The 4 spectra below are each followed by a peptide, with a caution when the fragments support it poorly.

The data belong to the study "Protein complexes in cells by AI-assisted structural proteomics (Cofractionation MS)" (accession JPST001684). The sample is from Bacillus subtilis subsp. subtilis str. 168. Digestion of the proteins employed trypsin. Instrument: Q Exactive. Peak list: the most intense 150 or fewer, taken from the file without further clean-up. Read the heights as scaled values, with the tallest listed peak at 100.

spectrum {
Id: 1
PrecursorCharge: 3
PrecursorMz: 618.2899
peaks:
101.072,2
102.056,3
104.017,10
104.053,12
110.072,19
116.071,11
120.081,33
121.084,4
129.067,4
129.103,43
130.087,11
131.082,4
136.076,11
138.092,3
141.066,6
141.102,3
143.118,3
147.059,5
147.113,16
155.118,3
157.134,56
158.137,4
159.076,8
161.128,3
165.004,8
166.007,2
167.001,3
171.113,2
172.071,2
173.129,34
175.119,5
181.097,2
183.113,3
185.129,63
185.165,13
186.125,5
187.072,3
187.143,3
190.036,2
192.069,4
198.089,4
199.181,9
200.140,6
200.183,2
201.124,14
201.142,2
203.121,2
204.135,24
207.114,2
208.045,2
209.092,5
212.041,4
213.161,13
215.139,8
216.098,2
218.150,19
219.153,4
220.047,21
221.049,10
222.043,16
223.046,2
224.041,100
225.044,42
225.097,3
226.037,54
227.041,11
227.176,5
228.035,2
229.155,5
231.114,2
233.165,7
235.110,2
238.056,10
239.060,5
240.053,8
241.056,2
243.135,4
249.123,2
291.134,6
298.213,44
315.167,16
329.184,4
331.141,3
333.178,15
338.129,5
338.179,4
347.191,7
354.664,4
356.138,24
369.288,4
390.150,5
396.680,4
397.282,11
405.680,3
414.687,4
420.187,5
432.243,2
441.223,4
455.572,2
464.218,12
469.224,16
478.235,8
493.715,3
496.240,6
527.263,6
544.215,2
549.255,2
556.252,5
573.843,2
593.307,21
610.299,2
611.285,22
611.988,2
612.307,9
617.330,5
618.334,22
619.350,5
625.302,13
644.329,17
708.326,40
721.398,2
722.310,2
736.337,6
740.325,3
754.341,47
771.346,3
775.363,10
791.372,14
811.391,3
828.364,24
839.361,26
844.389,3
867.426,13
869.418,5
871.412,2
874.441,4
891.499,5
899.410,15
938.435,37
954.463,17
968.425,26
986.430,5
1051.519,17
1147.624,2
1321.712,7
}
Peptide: MSHISTGGGASLE(me)FMEGK (confidence 70%) or MSHISTGGGASLEFME(me)GK (confidence 15%)
The fragments leave the site open.
Peaks accounted for (first sequence):
102.056	imm. E
104.053	imm. M
110.072	imm. H
120.081	imm. F
121.084	imm. F M+1
129.103	y(1)-H2O
130.087	y(1)-NH3
147.113	y(1)
172.071	GGG internal
186.125	y(2)-H2O
198.089	TGG-H2O internal
204.135	y(2)
216.098	TGG internal
315.167	y(3)-H2O
329.184	GASL internal
333.178	y(3)
338.129	b(3)-H2O
356.138	b(3)
405.680	b(9)-H2O++
414.687	b(9)++
464.218	y(4)
469.224	b(4)
493.715	b(11)++
556.252	b(5)
611.285	y(5)
736.337	y(6)-H2O
754.341	y(6)
771.346	b(8)
828.364	b(9)
867.426	y(7)
871.412	a(10)
899.410	b(10)
954.463	y(8)
968.425	b(11)-H2O
986.430	b(11)

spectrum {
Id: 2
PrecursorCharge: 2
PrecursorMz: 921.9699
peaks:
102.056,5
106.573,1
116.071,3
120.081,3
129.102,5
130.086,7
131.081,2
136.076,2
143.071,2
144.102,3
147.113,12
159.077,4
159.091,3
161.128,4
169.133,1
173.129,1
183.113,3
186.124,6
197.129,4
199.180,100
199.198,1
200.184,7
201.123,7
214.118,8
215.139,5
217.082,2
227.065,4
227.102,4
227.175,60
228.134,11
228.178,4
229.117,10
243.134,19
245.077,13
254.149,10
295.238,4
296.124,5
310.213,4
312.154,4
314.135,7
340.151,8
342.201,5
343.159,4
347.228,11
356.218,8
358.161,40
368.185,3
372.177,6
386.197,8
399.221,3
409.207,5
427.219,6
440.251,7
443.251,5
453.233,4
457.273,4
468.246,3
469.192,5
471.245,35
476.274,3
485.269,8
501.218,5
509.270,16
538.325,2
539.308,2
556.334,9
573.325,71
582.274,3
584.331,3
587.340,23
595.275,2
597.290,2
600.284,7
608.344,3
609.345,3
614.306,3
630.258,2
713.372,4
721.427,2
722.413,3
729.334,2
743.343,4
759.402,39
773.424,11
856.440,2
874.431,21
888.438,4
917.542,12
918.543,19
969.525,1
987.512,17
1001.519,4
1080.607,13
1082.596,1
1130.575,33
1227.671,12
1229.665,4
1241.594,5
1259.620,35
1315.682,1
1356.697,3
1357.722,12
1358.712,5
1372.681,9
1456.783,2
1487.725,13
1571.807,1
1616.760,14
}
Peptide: LLEDLEE(me)LDWPESIK (confidence 90%)
Modifications: methylation on E7; Share of listed intensity explained: 67%; Bonds covered: 12 of 14; Residues whose order the peaks leave open: S13-I14
Peaks accounted for:
102.056	imm. E
129.102	y(1)-H2O
130.086	y(1)-NH3
147.113	y(1)
159.091	imm. W
173.129	SI-CO internal
183.113	SI-H2O internal
199.180	a(2)
200.184	a(2) M+1
201.123	SI internal
215.139	LE-CO internal
217.082	ES internal
227.065	ED-H2O internal
227.102	PE internal
227.175	b(2)
228.178	b(2) M+1
229.117	DL internal
243.134	LE internal
245.077	ED internal
296.124	PES-H2O internal
314.135	PES internal
340.151	LED-H2O internal
347.228	y(3)
356.218	b(3)
358.161	LED internal
372.177	E(me)LD internal
427.219	PESI internal
443.251	a(4)
453.233	b(4)-H2O
471.245	b(4)
476.274	y(4)
501.218	DLEE(me) internal
556.334	a(5)
573.325	y(5)
584.331	b(5)
713.372	b(6)
759.402	y(6)
874.431	y(7)
987.512	y(8)
1130.575	y(9)
1241.594	y(10)-H2O
1259.620	y(10)
1487.725	y(12)
1616.760	y(13)

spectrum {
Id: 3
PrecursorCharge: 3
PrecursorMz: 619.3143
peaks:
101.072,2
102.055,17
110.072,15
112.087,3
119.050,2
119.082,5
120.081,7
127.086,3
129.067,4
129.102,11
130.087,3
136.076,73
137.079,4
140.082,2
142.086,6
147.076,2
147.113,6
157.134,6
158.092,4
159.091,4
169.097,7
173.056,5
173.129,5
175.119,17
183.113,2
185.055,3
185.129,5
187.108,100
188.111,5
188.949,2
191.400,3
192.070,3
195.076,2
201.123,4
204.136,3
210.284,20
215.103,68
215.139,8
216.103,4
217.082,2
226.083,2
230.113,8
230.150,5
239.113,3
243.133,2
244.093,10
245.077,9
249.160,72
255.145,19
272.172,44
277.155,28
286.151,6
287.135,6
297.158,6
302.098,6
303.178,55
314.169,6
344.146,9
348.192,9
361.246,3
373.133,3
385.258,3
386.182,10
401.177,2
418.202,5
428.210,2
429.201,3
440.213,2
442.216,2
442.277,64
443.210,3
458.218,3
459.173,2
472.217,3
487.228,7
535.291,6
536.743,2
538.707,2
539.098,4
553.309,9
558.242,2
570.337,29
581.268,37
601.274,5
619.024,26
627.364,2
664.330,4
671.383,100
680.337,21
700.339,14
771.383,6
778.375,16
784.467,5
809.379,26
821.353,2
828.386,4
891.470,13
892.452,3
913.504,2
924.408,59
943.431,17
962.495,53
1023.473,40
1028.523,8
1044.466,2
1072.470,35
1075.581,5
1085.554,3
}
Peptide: no peptide assigned

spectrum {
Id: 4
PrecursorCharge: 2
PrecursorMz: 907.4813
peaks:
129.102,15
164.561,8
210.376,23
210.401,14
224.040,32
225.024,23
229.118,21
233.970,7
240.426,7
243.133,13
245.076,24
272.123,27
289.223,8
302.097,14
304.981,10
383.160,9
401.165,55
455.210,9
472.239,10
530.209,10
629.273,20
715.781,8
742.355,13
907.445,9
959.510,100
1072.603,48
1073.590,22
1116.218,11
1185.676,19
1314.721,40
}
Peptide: VGDEVEIIGLQE(me)ENKK (confidence 15%) or VGDEVEIIGLQEE(me)NKK (confidence 15%) or VGDEVEIIGLQEENK(me)K (confidence 10%)
The fragments leave the site open.
Peaks accounted for (first sequence):
129.102	a(2)
229.118	EV internal
243.133	EI internal
245.076	DE internal
272.123	b(3)
302.097	GDE internal
401.165	b(4)
629.273	b(6)
742.355	b(7)
959.510	y(8)
1072.603	y(9)
1185.676	y(10)
1314.721	y(11)